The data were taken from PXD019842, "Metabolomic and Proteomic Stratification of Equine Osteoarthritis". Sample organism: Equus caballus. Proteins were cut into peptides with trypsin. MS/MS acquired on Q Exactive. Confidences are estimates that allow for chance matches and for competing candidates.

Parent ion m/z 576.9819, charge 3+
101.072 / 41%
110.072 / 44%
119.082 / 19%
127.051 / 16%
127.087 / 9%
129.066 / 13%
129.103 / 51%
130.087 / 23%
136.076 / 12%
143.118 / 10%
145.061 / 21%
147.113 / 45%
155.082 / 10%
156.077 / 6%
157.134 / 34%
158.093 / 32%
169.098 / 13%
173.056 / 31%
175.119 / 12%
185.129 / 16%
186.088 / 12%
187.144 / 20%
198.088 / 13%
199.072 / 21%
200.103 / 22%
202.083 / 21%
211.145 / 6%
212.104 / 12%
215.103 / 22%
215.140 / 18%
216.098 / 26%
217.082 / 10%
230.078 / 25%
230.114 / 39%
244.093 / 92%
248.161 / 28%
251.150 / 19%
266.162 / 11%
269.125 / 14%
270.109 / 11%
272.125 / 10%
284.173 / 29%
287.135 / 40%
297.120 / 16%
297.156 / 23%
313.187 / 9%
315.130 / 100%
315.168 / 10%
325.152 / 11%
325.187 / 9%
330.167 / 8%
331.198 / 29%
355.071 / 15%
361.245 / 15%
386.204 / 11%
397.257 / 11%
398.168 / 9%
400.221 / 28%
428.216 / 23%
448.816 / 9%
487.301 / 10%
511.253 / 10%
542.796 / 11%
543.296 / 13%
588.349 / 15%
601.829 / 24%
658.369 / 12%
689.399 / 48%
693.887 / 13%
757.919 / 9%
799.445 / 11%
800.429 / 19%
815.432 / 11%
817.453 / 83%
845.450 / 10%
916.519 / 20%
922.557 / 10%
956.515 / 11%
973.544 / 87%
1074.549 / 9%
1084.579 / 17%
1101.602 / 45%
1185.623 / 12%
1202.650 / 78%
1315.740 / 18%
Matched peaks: 147.113: y1, 331.198: y3, 487.301: y4, 588.349: y5, 689.399: y6, 817.453: y7, 916.519: y8, 973.544: y9, 1101.602: y10, 1202.650: y11, 601.829: y11++, 1315.740: y12, 658.369: y12++, 693.887: y13++, 757.919: y15++, 815.432: y16++, 215.103: b2, 272.125: b3, 129.103: y1-H2O, 130.087: y1-NH3, 313.187: y3-H2O, 799.445: y7-H2O, 800.429: y7-NH3, 400.221: y7-H2O++, 956.515: y9-NH3, 1084.579: y10-NH3, 542.796: y10-NH3++, 1185.623: y11-NH3, 325.152: b4-H2O, 200.103: internal-GAA, 244.093: internal-N[Deamidated]GA, 269.125: internal-TQG-H2O, 287.135: internal-TQG, 315.130: internal-N[Deamidated]GAA, 386.204: internal-TQGV, 101.072: immonium Q, 543.296: y10-NH3++ 13C
Proposed peptide: VN[Deamidated]GAAITQGVQTTRPSK, 99%
Molecular formula: C72H125N23O26
Precursor error: +4.2 ppm
Bonds covered: 15 of 16
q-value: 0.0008
Protein: Immmunoglobulin lambda light chain variable region (IGL, A0A0A1E487)
Protein's organism: Equus caballus